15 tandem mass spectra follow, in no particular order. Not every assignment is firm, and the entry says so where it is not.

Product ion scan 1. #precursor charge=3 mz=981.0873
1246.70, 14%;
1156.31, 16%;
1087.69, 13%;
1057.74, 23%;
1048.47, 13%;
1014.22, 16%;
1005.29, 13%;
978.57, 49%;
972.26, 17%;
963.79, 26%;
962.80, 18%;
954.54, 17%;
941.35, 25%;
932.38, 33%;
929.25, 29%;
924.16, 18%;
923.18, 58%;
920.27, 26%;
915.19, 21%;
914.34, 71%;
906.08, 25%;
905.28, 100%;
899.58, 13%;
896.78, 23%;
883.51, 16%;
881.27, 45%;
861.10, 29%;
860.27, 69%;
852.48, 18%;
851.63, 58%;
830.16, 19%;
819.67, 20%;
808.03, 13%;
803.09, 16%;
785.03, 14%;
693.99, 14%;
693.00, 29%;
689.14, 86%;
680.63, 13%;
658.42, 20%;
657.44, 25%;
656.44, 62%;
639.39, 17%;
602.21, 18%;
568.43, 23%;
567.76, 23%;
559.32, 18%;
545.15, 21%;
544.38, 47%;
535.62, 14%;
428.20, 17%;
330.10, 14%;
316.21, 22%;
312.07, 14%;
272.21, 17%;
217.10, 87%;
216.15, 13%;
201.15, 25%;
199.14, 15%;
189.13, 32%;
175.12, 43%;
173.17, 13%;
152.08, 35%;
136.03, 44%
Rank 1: unidentified

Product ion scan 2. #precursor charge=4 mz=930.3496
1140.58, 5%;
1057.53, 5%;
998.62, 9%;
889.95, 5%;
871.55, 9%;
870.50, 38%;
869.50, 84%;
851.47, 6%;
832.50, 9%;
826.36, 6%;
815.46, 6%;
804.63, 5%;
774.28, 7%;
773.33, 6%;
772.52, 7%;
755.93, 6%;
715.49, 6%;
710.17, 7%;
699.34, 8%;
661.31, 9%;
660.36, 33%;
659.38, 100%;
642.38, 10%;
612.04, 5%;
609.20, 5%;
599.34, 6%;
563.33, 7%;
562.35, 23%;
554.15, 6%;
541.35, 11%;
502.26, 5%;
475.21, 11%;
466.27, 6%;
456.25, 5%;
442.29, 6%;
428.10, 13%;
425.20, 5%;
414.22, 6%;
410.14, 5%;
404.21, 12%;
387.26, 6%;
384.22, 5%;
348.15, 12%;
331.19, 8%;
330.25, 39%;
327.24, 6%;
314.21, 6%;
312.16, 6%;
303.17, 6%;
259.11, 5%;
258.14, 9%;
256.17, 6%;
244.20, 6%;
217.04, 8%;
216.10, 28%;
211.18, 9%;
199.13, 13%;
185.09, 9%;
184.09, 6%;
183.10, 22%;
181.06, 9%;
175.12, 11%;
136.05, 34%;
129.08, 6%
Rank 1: unknown

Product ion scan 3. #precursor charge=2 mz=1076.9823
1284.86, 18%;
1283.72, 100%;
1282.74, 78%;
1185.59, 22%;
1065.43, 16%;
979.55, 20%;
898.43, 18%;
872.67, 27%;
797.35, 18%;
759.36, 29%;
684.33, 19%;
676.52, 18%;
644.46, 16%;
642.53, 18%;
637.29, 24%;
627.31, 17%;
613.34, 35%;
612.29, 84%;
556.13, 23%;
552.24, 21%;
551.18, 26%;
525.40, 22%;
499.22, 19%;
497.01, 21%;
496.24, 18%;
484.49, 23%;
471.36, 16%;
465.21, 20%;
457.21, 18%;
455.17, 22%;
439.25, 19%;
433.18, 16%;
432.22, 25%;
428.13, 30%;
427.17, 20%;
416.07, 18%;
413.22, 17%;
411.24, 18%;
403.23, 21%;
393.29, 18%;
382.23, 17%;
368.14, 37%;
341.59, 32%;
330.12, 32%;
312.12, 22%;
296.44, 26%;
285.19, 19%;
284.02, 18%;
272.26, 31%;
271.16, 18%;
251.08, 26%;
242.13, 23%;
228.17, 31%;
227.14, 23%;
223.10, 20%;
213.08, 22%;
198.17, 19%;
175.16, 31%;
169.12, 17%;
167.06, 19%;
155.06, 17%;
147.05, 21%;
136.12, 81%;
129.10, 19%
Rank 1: not identified

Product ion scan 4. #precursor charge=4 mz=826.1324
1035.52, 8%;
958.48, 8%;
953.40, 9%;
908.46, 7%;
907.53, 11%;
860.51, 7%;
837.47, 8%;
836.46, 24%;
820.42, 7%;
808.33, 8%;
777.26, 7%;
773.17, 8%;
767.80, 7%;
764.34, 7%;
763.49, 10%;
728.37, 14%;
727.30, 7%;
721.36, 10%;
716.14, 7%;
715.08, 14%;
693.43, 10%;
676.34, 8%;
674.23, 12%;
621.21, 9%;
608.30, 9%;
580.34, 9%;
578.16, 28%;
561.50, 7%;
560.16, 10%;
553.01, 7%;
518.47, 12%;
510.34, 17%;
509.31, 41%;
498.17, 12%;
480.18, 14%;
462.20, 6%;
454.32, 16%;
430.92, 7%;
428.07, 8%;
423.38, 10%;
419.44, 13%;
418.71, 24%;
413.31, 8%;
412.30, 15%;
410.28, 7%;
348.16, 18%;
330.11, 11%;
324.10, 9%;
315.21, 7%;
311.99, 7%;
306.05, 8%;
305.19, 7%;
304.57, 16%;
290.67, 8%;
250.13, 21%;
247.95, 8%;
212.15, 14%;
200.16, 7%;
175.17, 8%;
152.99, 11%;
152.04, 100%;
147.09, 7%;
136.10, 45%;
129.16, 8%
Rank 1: no peptide assigned

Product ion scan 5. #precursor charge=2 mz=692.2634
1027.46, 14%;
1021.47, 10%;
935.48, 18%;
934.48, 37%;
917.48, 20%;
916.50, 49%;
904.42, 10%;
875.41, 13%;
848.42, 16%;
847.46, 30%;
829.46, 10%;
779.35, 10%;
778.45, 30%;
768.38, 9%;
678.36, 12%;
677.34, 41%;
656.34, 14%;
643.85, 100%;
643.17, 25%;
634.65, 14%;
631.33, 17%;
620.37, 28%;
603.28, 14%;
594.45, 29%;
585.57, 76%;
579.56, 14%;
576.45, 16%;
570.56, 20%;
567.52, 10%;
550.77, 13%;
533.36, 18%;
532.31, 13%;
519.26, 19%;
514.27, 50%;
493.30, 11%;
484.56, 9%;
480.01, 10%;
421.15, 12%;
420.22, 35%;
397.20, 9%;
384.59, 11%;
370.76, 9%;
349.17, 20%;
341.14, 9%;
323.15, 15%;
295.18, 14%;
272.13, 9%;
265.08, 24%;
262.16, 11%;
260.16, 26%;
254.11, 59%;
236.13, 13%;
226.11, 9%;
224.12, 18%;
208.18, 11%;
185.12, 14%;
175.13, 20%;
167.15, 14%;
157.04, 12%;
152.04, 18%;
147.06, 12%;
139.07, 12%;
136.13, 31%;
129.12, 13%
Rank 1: S(+79.97)PSSS(+79.97)TGSIASSR 85% / S(+79.97)PSS(+79.97)STGSIASSR 5%
Chemical formula: C47H84N16O28P2 | Share of listed intensity explained: 35%
Ion assignments, assuming the first:
m/z 167.15: b(2)-H3PO4
m/z 175.13: y(1)
m/z 254.11: b(3)-H3PO4
m/z 262.16: y(2)
m/z 265.08: b(2)
m/z 341.14: b(4)-H3PO4
m/z 349.17: y(3)
m/z 420.22: y(4)
m/z 533.36: y(5)
m/z 603.28: y(6)-NH3
m/z 620.37: y(6)
m/z 677.34: y(7)
m/z 678.36: y(7) 13C
m/z 778.45: y(8)
m/z 779.35: y(8) 13C
m/z 847.46: y(9)-H3PO4
m/z 848.42: y(9)-H3PO4 13C
m/z 934.48: y(10)-H3PO4
m/z 935.48: y(10)-H3PO4 13C
m/z 1021.47: y(11)-H3PO4

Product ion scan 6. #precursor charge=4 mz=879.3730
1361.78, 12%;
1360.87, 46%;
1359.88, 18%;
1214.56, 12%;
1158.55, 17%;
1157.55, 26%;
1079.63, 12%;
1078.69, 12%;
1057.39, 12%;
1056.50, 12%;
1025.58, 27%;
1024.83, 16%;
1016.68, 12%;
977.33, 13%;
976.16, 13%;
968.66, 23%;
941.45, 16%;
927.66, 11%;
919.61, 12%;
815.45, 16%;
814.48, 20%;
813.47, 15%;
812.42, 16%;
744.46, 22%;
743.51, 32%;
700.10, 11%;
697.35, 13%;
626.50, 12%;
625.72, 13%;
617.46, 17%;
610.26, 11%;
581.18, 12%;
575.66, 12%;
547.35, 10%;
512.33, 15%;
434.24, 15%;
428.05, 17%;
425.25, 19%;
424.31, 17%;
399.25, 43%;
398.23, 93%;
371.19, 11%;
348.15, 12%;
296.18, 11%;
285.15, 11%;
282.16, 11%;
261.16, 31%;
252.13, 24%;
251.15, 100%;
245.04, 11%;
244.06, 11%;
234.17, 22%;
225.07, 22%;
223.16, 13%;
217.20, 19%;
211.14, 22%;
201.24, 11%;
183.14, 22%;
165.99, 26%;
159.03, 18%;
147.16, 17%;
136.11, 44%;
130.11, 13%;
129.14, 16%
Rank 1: HSAESSTSEDNS(+79.97)PEHPYLPLVTDEDSWYNK 45% / HSAESSTS(+79.97)EDNSPEHPYLPLVTDEDSWYNK 30% / HSAESS(+79.97)TSEDNSPEHPYLPLVTDEDSWYNK 10% / HSAESST(+79.97)SEDNSPEHPYLPLVTDEDSWYNK 5%
Ion assignments, assuming the first:
m/z 129.14: y(1)-H2O
m/z 136.11: imm(Y)
m/z 147.16: y(1)
m/z 159.03: imm(W)
m/z 225.07: b(2)
m/z 261.16: y(2)
m/z 296.18: b(3)
m/z 424.31: y(3)
m/z 425.25: b(4)
m/z 512.33: b(5)
m/z 610.26: y(4)
m/z 697.35: y(5)
m/z 812.42: y(6)
m/z 919.61: b(17)-H3PO4^2
m/z 941.45: y(7)
m/z 968.66: b(17)^2
m/z 976.16: b(18)-H3PO4^2
m/z 1056.50: y(8)
m/z 1157.55: y(9)
m/z 1158.55: y(9) 13C
m/z 1214.56: b(12)-H3PO4
m/z 1360.87: b(25)-H3PO4^2

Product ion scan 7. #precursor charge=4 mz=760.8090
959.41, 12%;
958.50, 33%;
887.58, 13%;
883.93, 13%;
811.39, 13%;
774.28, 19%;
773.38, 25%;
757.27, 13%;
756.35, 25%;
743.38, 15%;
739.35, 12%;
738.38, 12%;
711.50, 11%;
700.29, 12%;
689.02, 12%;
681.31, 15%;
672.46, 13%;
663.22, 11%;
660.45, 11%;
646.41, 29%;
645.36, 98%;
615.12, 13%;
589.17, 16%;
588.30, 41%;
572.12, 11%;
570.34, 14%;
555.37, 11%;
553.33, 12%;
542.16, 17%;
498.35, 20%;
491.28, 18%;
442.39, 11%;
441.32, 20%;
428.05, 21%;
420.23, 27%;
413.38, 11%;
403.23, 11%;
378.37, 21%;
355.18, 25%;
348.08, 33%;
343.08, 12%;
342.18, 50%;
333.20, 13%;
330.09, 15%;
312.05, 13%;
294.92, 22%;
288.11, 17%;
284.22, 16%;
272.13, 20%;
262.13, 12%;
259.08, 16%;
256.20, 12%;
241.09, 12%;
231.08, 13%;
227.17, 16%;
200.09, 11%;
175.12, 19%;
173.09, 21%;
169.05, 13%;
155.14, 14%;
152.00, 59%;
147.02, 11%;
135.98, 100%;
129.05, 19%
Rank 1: unassigned

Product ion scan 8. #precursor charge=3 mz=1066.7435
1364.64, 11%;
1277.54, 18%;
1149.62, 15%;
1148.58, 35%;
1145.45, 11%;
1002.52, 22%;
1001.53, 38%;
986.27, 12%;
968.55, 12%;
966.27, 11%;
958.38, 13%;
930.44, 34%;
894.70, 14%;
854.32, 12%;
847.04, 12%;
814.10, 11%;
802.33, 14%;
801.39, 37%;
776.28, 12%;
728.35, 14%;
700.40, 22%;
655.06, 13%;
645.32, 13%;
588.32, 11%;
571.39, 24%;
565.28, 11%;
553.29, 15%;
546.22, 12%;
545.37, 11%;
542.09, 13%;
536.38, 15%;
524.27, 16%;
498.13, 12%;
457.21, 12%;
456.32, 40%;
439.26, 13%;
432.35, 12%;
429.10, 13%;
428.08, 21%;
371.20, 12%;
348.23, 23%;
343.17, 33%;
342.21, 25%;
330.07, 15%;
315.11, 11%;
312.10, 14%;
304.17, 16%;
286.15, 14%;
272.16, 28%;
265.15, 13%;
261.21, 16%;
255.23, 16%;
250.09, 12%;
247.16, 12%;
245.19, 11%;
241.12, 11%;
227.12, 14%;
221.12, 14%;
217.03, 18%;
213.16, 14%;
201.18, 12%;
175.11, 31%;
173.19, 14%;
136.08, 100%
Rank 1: unassigned

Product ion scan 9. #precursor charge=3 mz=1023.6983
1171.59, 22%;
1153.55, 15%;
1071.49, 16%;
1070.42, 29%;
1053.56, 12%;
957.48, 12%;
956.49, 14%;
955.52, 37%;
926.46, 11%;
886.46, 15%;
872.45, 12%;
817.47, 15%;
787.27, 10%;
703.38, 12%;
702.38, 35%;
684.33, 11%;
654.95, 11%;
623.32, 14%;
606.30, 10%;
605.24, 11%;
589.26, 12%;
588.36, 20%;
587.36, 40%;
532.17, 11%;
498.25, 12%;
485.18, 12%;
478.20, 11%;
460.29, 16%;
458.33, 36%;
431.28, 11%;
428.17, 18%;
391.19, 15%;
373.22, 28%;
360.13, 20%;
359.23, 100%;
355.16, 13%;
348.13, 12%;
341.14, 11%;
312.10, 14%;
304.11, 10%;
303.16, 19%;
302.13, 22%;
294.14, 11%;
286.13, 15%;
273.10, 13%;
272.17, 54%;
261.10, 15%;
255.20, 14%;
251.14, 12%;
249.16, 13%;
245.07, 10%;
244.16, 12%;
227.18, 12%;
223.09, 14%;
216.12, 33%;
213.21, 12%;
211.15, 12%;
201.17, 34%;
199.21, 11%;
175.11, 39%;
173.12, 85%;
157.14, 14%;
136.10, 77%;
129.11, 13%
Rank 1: unassigned

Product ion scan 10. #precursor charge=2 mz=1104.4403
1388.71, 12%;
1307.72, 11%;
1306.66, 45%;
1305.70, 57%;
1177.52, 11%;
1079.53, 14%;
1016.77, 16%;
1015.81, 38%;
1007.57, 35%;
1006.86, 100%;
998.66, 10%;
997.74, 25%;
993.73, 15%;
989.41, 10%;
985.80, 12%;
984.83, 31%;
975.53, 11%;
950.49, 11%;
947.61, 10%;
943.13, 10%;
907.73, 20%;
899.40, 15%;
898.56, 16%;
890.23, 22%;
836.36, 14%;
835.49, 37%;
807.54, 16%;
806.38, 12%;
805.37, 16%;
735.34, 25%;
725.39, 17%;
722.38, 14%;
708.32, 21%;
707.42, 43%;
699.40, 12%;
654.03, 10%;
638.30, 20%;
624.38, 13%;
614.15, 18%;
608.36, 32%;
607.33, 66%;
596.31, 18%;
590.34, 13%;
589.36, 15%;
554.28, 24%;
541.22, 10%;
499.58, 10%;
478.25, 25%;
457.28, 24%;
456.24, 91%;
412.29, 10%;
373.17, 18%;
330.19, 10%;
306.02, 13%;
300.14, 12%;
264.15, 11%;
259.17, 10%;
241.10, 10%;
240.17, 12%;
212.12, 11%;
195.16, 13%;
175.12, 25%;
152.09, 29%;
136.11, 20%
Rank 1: TDRT(+79.97)PAT(+79.97)PEEDLDETTTR 95%
Chemical formula: C82H136N24O43P2 | Share of listed intensity explained: 43%
Ion assignments:
m/z 175.12: y(1)
m/z 259.17: y(2)-NH3
m/z 373.17: b(3)
m/z 456.24: b(4)-H3PO4
m/z 457.28: b(4)-H3PO4 13C
m/z 478.25: y(4)
m/z 554.28: b(4)
m/z 589.36: y(5)-H2O
m/z 607.33: y(5)
m/z 608.36: y(5) 13C
m/z 624.38: b(6)-H3PO4
m/z 638.30: b(11)-H3PO4^2
m/z 722.38: y(6) or b(6)
m/z 805.37: b(7)-H3PO4
m/z 835.49: y(7)
m/z 836.36: y(7) 13C
m/z 947.61: y(16)-H3PO4^2
m/z 950.49: y(8)
m/z 1079.53: y(9)
m/z 1305.70: y(11)
m/z 1306.66: y(11) 13C
m/z 1388.71: y(12)-H3PO4 or b(12)-H3PO4

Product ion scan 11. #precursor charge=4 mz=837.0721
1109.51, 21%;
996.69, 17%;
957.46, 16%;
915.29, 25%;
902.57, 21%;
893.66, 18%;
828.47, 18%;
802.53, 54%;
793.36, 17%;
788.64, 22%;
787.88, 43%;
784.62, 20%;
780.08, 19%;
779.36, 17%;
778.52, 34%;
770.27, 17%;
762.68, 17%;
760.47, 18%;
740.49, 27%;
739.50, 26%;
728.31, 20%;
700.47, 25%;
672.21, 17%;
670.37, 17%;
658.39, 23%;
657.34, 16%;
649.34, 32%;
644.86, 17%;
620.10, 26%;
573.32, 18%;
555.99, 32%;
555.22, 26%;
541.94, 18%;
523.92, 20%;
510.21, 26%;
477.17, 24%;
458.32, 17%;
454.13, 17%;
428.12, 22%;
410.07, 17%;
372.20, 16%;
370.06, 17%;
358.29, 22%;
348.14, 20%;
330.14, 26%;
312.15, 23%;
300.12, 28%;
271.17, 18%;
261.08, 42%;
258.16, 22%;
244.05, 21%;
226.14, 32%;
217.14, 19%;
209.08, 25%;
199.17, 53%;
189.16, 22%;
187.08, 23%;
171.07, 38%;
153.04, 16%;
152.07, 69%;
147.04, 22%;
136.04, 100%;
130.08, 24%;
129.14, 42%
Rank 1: TPTPLM(+15.99)ANDSTETS(+79.97)EAGEEEEDHEGDSENK 30% / TPTPLM(+15.99)ANDS(+79.97)TETSEAGEEEEDHEGDSENK 30% / TPTPLM(+15.99)ANDSTET(+79.97)SEAGEEEEDHEGDSENK 20% / TPTPLM(+15.99)ANDST(+79.97)ETSEAGEEEEDHEGDSENK 20%
Ion assignments, assuming the first:
m/z 129.14: y(1)-H2O
m/z 147.04: y(1)
m/z 171.07: a(2)
m/z 199.17: b(2) or b(4)^2
m/z 244.05: y(2)-NH3
m/z 261.08: y(2)
m/z 300.12: b(3)
m/z 458.32: y(8)^2
m/z 477.17: y(4)
m/z 510.21: b(5)
m/z 644.86: y(11)^2
m/z 649.34: y(6)
m/z 657.34: b(6)
m/z 728.31: b(7)
m/z 902.57: y(16)^2
m/z 915.29: y(8)
m/z 957.46: b(9)
m/z 1109.51: b(21)-H3PO4^2

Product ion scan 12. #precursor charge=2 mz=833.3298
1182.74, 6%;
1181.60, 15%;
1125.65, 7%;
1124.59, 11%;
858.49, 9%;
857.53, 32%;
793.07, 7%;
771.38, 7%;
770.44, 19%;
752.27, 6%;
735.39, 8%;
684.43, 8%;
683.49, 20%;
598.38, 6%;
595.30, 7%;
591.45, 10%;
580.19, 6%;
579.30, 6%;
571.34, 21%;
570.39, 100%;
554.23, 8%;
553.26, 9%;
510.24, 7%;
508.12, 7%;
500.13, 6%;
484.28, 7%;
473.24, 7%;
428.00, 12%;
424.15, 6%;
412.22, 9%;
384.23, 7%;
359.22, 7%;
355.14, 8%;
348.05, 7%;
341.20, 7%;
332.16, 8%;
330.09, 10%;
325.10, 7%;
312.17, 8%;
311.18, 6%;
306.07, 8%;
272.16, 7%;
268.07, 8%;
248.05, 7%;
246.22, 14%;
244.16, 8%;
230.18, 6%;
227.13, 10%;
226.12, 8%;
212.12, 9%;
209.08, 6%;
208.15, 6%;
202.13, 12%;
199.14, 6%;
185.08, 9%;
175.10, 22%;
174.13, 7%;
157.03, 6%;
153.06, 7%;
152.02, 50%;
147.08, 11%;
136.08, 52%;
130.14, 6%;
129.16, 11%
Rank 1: NSSGS(+79.97)S(+79.97)ESSLPNLAR 70% / NSS(+79.97)GSS(+79.97)ESSLPNLAR 15% / NSS(+79.97)GS(+79.97)SESSLPNLAR 5%
Ion assignments, assuming the first:
m/z 174.13: a(2)
m/z 175.10: y(1)
m/z 185.08: b(2)-NH3
m/z 202.13: b(2)
m/z 246.22: y(2)
m/z 272.16: b(3)-NH3
m/z 341.20: y(3)-H2O
m/z 359.22: y(3)
m/z 473.24: y(4)
m/z 553.26: y(5)-NH3
m/z 570.39: y(5)
m/z 571.34: y(5) 13C
m/z 683.49: y(6)
m/z 684.43: y(6) 13C
m/z 770.44: y(7)
m/z 771.38: y(7) 13C
m/z 857.53: y(8)
m/z 858.49: y(8) 13C

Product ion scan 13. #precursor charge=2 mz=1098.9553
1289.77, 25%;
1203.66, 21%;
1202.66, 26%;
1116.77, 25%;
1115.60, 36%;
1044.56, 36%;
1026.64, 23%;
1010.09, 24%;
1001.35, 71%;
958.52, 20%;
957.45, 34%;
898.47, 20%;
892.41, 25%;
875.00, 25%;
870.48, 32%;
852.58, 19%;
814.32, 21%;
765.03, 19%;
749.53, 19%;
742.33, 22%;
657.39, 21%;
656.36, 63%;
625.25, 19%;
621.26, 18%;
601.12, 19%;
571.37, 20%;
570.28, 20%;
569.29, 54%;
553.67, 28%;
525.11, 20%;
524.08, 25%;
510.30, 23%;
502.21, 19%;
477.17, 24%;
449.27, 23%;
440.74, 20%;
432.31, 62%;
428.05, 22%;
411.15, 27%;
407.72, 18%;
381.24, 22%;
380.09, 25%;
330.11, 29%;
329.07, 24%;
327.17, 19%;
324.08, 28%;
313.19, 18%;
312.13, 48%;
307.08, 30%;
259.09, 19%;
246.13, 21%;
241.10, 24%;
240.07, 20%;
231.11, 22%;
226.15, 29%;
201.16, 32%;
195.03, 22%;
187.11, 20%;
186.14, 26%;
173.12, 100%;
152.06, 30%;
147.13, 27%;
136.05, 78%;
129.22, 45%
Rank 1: SIQGS(+79.97)S(+79.97)TSSSASSTLSHGEVK 25% / SIQGS(+79.97)STS(+79.97)SSASSTLSHGEVK 15% / SIQGSS(+79.97)TS(+79.97)SSASSTLSHGEVK 10% / SIQGSS(+79.97)T(+79.97)SSSASSTLSHGEVK 10%
Ion assignments, assuming the first:
m/z 129.22: y(1)-H2O
m/z 147.13: y(1)
m/z 173.12: a(2)
m/z 201.16: b(2)
m/z 246.13: y(2)
m/z 312.13: b(3)-NH3
m/z 329.07: b(3)
m/z 432.31: y(4)
m/z 569.29: y(5)
m/z 570.28: y(5) 13C
m/z 656.36: y(6)
m/z 657.39: y(6) 13C
m/z 870.48: y(8)
m/z 957.45: y(9)
m/z 958.52: y(9) 13C
m/z 1044.56: y(10)
m/z 1115.60: y(11)
m/z 1116.77: y(11) 13C
m/z 1202.66: y(12)
m/z 1203.66: y(12) 13C
m/z 1289.77: y(13)

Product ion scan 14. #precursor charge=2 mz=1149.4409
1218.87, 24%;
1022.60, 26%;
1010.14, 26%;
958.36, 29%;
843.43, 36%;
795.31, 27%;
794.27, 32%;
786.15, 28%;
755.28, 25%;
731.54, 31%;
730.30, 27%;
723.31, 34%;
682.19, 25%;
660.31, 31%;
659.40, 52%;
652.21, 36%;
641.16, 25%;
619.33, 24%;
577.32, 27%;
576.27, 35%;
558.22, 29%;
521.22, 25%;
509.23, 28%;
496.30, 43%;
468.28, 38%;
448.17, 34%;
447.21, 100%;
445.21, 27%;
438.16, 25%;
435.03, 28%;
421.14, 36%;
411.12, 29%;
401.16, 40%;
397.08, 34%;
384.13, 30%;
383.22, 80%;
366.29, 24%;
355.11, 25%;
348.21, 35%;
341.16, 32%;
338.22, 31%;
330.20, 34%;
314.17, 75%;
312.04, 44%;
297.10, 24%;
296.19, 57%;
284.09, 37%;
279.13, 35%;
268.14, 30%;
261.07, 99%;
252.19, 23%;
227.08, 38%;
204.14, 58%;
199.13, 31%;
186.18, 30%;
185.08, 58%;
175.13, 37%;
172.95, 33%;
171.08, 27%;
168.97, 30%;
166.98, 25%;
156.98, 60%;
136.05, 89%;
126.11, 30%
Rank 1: SPESLS(+79.97)S(+79.97)PAMEDLAM(+15.99)EWGGK 90%
Chemical formula: C90H142N22O40P2S2 | Share of listed intensity explained: 39%
Ion assignments:
m/z 156.98: a(2)
m/z 166.98: b(2)-H2O
m/z 185.08: b(2)
m/z 204.14: y(2)
m/z 261.07: y(3)
m/z 296.19: b(3)-H2O
m/z 314.17: b(3)
m/z 383.22: b(4)-H2O
m/z 384.13: b(4)-H2O 13C
m/z 401.16: b(4)
m/z 447.21: y(4)
m/z 448.17: y(4) 13C
m/z 496.30: b(5)-H2O
m/z 558.22: y(5)-H2O
m/z 576.27: y(5)
m/z 723.31: y(6)
m/z 794.27: y(7)
m/z 1022.60: y(9)

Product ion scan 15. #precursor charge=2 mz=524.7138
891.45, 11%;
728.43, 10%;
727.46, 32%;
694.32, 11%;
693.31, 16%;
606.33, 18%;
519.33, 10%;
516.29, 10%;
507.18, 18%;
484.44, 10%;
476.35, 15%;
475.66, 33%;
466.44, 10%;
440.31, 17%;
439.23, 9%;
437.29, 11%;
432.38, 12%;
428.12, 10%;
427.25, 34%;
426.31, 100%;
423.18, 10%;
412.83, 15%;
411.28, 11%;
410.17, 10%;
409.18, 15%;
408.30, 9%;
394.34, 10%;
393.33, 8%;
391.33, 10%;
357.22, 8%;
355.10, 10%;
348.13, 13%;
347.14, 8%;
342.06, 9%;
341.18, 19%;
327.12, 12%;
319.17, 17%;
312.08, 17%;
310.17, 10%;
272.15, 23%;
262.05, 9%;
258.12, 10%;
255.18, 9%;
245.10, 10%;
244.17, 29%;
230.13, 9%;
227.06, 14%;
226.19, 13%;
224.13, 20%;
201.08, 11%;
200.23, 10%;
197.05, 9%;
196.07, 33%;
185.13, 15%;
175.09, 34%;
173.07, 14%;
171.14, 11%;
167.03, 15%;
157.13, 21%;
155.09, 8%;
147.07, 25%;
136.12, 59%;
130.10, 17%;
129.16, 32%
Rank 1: SS(+79.97)TSSSLGDK 30% / S(+79.97)STSSSLGDK 25% / SSTS(+79.97)SSLGDK 20% / SST(+79.97)SSSLGDK 15%
Ion assignments, assuming the first:
m/z 129.16: y(1)-H2O
m/z 147.07: y(1)
m/z 157.13: b(2)-H3PO4
m/z 227.06: a(2)
m/z 244.17: y(2)-H2O
m/z 255.18: b(2)
m/z 258.12: b(3)-H3PO4
m/z 262.05: y(2)
m/z 319.17: y(3)
m/z 475.66: prec-H3PO4^2
m/z 519.33: y(5)
m/z 606.33: y(6)
m/z 693.31: y(7)

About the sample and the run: The sample comes from Mus musculus. The instrument used was Orbitrap Fusion Lumos. Expect fragment mass errors of up to 0.5 m/z.